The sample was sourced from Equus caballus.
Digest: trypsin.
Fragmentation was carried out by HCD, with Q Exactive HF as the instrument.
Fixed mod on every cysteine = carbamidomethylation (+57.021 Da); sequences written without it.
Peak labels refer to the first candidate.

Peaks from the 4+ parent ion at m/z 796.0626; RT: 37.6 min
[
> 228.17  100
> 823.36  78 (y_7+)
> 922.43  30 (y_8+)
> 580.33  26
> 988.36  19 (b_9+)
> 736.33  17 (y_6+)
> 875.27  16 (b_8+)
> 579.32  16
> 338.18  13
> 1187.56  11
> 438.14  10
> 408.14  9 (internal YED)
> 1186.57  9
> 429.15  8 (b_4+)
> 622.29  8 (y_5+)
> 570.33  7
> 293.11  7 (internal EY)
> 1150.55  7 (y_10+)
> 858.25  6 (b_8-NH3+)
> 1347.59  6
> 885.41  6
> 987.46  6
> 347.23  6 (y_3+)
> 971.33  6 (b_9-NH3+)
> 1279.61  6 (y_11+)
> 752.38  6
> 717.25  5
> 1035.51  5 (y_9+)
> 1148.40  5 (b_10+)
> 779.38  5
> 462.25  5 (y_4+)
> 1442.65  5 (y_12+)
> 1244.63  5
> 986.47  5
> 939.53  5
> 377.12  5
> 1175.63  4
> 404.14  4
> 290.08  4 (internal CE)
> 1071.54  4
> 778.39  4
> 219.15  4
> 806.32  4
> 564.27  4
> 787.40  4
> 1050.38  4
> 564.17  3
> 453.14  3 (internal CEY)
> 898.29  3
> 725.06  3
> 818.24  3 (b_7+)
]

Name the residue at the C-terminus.
It is lysine (K).

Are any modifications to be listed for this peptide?
Negative.

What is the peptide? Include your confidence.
{"CPGNCDNGLCTNSCEYEDLVSNCDSLK": "firm, 99%"}

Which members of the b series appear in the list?
b4, b7, b8, b9 and b10.

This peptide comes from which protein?
Cysteine-rich secretory protein 3 (CRISP3, O19010), residues 194 to 220.

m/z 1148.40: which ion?
That peak, m/z 1148.40, is b_10+: the first 10 residues (CPGNCDNGLC), charge 1+.